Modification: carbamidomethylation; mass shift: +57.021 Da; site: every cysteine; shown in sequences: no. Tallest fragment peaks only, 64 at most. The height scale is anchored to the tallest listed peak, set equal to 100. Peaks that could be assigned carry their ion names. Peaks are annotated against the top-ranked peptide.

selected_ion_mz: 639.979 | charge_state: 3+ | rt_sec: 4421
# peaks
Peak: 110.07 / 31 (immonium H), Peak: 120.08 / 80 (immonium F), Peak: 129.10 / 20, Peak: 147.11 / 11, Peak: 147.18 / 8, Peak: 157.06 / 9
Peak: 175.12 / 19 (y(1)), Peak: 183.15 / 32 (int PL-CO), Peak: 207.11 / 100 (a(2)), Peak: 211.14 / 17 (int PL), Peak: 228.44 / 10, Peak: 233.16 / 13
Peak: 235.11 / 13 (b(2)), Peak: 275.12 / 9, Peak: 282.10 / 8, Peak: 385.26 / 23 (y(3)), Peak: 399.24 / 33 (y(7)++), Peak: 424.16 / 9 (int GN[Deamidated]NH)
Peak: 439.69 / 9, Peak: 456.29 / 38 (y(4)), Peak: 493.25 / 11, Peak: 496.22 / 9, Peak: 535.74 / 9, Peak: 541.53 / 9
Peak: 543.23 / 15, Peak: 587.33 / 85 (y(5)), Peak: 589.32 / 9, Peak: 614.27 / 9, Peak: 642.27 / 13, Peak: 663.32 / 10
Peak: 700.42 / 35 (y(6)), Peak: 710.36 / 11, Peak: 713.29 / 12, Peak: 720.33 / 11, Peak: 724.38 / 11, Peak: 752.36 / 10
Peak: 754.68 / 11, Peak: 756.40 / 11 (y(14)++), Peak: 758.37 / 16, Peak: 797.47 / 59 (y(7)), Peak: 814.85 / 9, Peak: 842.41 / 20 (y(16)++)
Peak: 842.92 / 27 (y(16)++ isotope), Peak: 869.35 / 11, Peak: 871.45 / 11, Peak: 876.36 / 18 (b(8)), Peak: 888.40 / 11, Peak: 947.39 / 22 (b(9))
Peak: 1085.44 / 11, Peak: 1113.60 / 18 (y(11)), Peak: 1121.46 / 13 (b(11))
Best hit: SFGN[Deamidated]NHFAASSPLMAPLR 80% / SFGNN[Deamidated]HFAASSPLMAPLR 15%
Observed mass: 1916.915 Da

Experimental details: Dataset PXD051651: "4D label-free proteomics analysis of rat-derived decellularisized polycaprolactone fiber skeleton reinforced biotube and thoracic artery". The analysed material came from Rattus norvegicus. Experimental condition: material: decellularized polycaprolactone fiber reinforced biotube. Proteins were proteolysed with trypsin. The peptide ions were fragmented by HCD; the mass spectrometer was Orbitrap Fusion.